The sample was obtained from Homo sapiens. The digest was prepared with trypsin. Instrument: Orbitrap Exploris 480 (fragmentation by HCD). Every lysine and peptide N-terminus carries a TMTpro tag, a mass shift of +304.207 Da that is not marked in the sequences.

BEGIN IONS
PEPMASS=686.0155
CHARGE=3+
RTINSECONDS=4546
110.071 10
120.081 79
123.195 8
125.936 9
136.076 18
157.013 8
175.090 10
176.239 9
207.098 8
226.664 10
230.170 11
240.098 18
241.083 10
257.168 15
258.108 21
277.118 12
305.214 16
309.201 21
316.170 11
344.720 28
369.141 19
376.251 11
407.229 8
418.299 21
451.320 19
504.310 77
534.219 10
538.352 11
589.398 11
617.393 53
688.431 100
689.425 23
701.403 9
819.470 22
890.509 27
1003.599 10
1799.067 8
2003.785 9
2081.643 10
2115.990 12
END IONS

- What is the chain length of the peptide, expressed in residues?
  It contains 16 residues.

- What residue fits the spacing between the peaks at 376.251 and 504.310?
  It works out to 128.059, which fits glutamine (Q) (residue mass 128.059).

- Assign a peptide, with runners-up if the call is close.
  AQLAMALFEQEQANST, firm, 99%

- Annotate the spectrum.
  b4 688.431
Imm-F 120.081
b2 504.310
b3 617.393
b6 890.509
b5 819.470
int(EQ) 258.108
int(EQ-H2O) 240.098
tag ion 305.214
int(FE) 277.118
a3 589.398
int(LAM) 316.170
b1 376.251
b7 1003.599
int(FEQE) 534.219
y2 207.098

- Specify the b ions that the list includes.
  b1, b2, b3, b4, b5, b6 and b7.